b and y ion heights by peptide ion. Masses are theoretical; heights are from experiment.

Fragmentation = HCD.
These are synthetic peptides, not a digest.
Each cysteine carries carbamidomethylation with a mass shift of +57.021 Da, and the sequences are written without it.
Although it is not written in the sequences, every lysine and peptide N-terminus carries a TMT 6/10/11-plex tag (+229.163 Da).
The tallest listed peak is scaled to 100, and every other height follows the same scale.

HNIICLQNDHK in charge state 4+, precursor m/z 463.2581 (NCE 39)
184.118 | 17 b1++
241.140 | 66 b2++
257.171 | 12 y2++
297.682 | 11 b3++
314.684 | 5 y3++
354.224 | 2 b4++
367.229 | 79 b1+
371.706 | 8 y4++
376.276 | 51 y1+
434.239 | 1 b5++
435.735 | 6 y5++
481.272 | 100 b2+
492.277 | 9 y6++
513.335 | 51 y2+
572.293 | 18 y7++
594.356 | 29 b3+
628.362 | 13 y3+
628.835 | 5 y8++
707.440 | 4 b4+
742.405 | 19 y4+
870.463 | 7 y5+
983.547 | 2 y6+

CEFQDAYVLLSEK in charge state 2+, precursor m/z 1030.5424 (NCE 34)
376.276 | 83 y1+
390.201 | 39 b1+
505.318 | 34 y2+
519.243 | 60 b2+
592.350 | 87 y3+
666.312 | 32 b3+
705.434 | 51 y4+
794.370 | 28 b4+
818.518 | 53 y5+
909.397 | 100 b5+
917.587 | 28 y6+
980.435 | 42 b6+
1080.650 | 20 y7+
1143.498 | 40 b7+
1151.687 | 41 y8+
1242.566 | 31 b8+
1266.714 | 12 y9+
1355.650 | 23 b9+
1394.773 | 7 y10+
1468.734 | 12 b10+
1541.841 | 6 y11+
1555.766 | 2 b11+
1670.884 | 3 y12+
1684.809 | 1 b12+

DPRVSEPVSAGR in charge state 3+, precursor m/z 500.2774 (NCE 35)
175.119 | 2 y1+
299.679 | 1 b3++
345.197 | 60 b1+
390.210 | 1 y4+
457.251 | 2 b6++
577.817 | 100 y11++
586.331 | 8 y6+
598.827 | 1 b9++
802.405 | 2 y8+
901.474 | 2 y9+